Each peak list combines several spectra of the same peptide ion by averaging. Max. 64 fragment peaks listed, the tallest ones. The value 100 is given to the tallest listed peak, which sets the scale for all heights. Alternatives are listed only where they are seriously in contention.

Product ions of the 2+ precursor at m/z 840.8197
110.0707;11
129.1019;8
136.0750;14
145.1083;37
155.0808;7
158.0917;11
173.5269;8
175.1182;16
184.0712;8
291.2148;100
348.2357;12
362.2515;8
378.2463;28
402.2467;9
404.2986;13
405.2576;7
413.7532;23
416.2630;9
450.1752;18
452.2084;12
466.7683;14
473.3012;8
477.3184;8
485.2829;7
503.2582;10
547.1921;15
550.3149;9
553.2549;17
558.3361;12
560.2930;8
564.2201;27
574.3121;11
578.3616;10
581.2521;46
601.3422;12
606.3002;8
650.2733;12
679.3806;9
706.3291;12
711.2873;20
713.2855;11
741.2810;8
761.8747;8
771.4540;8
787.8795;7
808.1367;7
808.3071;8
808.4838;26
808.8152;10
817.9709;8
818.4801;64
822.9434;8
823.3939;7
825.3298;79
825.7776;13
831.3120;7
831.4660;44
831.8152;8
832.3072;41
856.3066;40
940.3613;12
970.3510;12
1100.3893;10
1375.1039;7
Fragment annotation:
whole tag: 145.1083
y1-NH3: 158.0917
y1: 175.1182
y3: 450.1752
b2: 452.2084
y4-NH3: 547.1921
a3: 553.2549
y4: 564.2201
b3: 581.2521
y5: 711.2873
a4: 713.2855
b4: 741.2810
y6-NH3: 808.3071
y6: 825.3298
precursor-H2O++: 831.8152
precursor-NH3++: 832.3072
b5: 856.3066
y7: 940.3613
b6: 970.3510
y8: 1100.3893
ID: (itraq4)-FC(cam)EC(cam)DNFNC(cam)DR 0.99
Elemental formula: C64[13C]3H97N20[15N]O24S3
Backbone bonds with an ion: 8 of 10
Stretches of unproven order: F1-C2, C9-D10

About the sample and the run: Sample from Plasmodium falciparum. The fragments were produced by HCD.